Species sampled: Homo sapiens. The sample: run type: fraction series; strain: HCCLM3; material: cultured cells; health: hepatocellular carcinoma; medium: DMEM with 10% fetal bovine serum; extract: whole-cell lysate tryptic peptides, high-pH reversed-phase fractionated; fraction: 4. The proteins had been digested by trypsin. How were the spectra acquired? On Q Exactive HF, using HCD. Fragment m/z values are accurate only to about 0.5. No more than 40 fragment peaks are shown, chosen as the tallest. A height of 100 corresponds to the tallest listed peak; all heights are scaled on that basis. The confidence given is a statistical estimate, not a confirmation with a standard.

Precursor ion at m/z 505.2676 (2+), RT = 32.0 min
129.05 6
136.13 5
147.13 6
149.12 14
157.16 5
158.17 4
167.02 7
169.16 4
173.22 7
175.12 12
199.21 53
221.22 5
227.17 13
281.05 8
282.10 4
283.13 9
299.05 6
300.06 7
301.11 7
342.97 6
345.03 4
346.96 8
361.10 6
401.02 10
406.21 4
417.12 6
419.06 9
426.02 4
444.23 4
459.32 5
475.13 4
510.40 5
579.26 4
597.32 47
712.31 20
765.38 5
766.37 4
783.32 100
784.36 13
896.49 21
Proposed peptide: IIADSSTFR
Probability: 99%
Close rivals: none
Mods: none
Formula: C44H72N12O15
Calculated mass: 1008.5240 Da
Error: -3.3 ppm
Bonds covered: 6 of 8
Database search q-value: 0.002
Protein match: Eukaryotic translation initiation factor 4 gamma 3 (EIF4G3, O43432)
Location: 1475-1483
Taxon: Homo sapiens
Specificity: one end was not made by the enzyme
Order not fixed by the main ion series: S6-F8
Assigned peaks: 157.16 = y1-H2O, 175.12 = y1, 199.21 = a2, 227.17 = b2, 406.21 = y3-NH3, 510.40 = y4, 579.26 = y5-H2O, 597.32 = y5, 712.31 = y6, 765.38 = y7-H2O, 783.32 = y7, 784.36 = y7 13C, 896.49 = y8